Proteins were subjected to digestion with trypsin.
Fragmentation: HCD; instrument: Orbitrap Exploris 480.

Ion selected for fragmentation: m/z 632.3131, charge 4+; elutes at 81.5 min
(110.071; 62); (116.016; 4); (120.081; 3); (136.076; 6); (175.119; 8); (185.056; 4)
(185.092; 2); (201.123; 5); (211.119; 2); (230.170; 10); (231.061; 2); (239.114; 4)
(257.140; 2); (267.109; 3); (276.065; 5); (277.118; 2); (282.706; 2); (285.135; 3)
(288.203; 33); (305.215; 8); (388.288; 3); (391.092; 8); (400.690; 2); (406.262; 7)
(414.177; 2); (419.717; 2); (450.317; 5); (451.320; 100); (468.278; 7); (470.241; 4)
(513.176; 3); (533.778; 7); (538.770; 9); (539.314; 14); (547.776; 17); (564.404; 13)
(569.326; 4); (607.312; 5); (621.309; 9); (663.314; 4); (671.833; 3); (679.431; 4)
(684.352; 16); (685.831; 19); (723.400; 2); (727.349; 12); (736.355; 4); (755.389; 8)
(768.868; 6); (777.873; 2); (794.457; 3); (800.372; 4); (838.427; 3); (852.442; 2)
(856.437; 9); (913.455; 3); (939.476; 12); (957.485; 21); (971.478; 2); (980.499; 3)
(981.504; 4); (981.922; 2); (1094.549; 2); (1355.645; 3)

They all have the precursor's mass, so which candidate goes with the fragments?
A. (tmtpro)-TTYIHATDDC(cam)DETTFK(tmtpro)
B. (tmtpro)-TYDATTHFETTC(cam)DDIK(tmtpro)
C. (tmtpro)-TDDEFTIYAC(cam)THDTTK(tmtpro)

B

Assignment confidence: 99%
Assigned peaks: y1 451.320 | y2 564.404 | y2++ 282.706 | y3 679.431 | y4 794.457 | b1 406.262 | b2 569.326 | b3 684.352 | b4 755.389 | b5 856.437 | b6 957.485 | b7 1094.549 | b7++ 547.776 | b8++ 621.309 | b9++ 685.831 | b10++ 736.355 | b14++ 981.922 | b5-H2O 838.427 | b6-H2O 939.476 | b7-H2O++ 538.770 | b10-H2O++ 727.349 | b11-H2O++ 777.873 | int(TH-CO) 211.119 | int(DD) 231.061 | int(TH) 239.114 | int(HF-CO) 257.140 | int(C(cam)D) 276.065 | int(FE) 277.118 | int(HF) 285.135 | int(C(cam)DD) 391.092 | int(HFE) 414.177 | H immonium 110.071 | F immonium 120.081 | Y immonium 136.076 | intact tag 305.215